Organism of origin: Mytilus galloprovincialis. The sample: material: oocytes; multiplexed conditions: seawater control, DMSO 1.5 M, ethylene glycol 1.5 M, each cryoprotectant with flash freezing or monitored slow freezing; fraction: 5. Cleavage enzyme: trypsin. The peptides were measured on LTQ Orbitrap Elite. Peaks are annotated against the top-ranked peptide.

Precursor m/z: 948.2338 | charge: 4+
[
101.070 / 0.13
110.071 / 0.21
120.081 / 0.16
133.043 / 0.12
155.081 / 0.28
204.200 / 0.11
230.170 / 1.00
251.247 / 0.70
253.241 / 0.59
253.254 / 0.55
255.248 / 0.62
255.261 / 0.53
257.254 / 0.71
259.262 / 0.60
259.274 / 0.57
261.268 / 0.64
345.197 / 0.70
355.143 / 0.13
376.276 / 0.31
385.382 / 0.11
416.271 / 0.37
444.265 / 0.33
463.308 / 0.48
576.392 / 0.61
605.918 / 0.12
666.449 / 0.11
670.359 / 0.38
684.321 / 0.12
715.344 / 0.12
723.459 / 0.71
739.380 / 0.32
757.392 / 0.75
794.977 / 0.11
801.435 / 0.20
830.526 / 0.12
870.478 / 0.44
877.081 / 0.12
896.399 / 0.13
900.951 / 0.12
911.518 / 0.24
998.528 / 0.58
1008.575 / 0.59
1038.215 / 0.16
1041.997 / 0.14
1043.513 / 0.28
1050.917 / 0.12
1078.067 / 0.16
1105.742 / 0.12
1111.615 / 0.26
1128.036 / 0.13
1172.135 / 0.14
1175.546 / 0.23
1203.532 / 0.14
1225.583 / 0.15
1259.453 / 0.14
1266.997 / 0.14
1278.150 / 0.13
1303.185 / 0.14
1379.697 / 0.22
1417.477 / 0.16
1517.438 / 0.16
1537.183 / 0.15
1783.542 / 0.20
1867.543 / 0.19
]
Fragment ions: y(1) +K(+229.16) 376.28, y(2) +S 463.31, y(3) +L 576.39, y(4) +F 723.46, y(6) +GM 911.52, y(7) +P 1008.58, y(10) +PC(+57.02)N 1379.70, b(1) +(+229.16)-D 345.20, b(2) +V 444.27, b(4) +PE 670.36, b(5) +S 757.39, b(6) +I 870.48, b(7) +Q 998.53, b(8) +L 1111.62, b(5)-H2O 739.38, a(2) 416.27, internal C(+57.02)PP 355.14, Q immonium 101.07, F immonium 120.08, C(cam) immonium 133.04, whole tag 230.17
Potential peptides:
* (+229.16)-DVPESIQLPGK(+229.16)TDAEDC(+57.02)PPC(+57.02)NPGMFLSK(+229.16), confident
PTMs: a TMT 6/10/11-plex tag on the N-terminus, a TMT 6/10/11-plex tag on K11, carbamidomethylation on C17, carbamidomethylation on C20 and a TMT 6/10/11-plex tag on K28 | Molecular formula: C156[13C]12H268N37[15N]3O52S3 | Theoretical neutral mass: 3788.9032 Da | Matched intensity: 45% | Bond coverage: 14 of 27 | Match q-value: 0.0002 | Protein: MRH domain-containing protein (MGAL_10B020092, A0A8B6GV17) | Position in protein: 139-166 | Taxon: Mytilus galloprovincialis